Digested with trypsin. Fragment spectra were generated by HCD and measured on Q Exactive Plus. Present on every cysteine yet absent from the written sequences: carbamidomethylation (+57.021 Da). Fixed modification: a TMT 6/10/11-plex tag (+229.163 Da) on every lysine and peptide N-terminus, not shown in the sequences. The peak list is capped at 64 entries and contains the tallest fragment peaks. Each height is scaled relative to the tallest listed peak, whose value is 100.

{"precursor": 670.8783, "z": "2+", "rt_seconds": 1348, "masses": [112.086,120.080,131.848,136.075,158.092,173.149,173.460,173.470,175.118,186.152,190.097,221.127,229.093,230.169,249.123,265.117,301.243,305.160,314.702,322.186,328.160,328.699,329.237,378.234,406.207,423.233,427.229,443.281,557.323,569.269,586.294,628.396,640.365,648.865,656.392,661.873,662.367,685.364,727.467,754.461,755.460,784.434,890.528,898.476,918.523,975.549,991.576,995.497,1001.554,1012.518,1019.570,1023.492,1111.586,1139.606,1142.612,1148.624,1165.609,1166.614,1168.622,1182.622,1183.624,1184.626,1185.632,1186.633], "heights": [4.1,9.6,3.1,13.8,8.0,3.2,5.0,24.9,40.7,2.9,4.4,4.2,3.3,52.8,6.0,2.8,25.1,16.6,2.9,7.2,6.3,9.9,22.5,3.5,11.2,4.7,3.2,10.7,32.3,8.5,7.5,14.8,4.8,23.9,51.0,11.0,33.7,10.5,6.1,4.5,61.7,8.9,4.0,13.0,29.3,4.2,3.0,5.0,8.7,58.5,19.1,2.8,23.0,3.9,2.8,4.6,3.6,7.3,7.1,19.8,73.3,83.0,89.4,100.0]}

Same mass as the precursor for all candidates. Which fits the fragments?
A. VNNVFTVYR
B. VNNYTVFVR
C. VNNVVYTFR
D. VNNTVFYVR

C, namely VNNVVYTFR. Totals of matched b and y ions: 9 for A, 7 for B, 15 for C and 7 for D.

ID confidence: high
Peak assignments: 112.086 [imm R-NH3]; 120.080 [imm F]; 136.075 [imm Y]; 158.092 [y1-NH3]; 175.118 [y1]; 221.127 [int. TF-CO]; 229.093 [int. NN]; 230.169 [intact tag]; 249.123 [int. TF]; 265.117 [int. YT]; 301.243 [a1]; 305.160 [y2-NH3]; 322.186 [y2]; 328.160 [int. NNV]; 329.237 [b1]; 406.207 [y3-NH3]; 423.233 [y3]; 427.229 [int. NNVV]; 443.281 [b2]; 557.323 [b3]; 569.269 [y4-NH3]; 586.294 [y4]; 628.396 [a4]; 656.392 [b4]; 661.873 [p-H2O++]; 662.367 [p-NH3++]; 685.364 [y5]; 727.467 [a5]; 755.460 [b5]; 784.434 [y6]; 890.528 [a6]; 898.476 [y7]; 918.523 [b6]; 991.576 [a7]; 995.497 [y8-NH3]; 1001.554 [b7-H2O]; 1012.518 [y8]; 1019.570 [b7]; 1148.624 [b8-H2O]